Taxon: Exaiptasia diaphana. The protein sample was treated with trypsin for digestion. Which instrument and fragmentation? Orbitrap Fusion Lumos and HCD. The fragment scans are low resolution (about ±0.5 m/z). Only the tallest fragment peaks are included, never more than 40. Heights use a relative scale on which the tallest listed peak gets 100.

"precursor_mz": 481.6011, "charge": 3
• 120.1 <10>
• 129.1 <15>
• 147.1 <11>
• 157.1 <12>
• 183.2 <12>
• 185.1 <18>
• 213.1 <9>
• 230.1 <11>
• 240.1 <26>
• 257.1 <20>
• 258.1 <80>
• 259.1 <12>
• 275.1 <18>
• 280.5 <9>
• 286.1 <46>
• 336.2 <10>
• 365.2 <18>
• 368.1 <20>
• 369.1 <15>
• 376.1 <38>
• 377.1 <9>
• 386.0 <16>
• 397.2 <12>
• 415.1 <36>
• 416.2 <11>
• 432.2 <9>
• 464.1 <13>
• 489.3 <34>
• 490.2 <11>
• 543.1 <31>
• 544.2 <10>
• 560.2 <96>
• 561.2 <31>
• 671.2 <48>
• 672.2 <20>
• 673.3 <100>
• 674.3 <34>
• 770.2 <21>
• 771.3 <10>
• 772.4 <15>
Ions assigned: 147.1 y1; 275.1 y2; 376.1 y3; 489.3 y4; 560.2 y5; 673.3 y6; 772.4 y7; 286.1 b2; 415.1 b3; 543.1 b4; 671.2 b5; 770.2 b6; 257.1 y2-H2O; 397.2 b3-H2O; 258.1 a2; 377.1 y3 M+1; 416.2 b3 M+1; 490.2 y4 M+1; 544.2 b4 M+1; 561.2 y5 M+1; 672.2 b5 M+1; 674.3 y6 M+1; 771.3 b6 M+1
Candidate: (cam)-DLEQQVLALTQK
Assignment confidence: 0.60
Other contenders: D(cam)LEQQVLALTQK (0.10)
Same sequence; the site is what is uncertain.
Observed mass: 1441.781 Da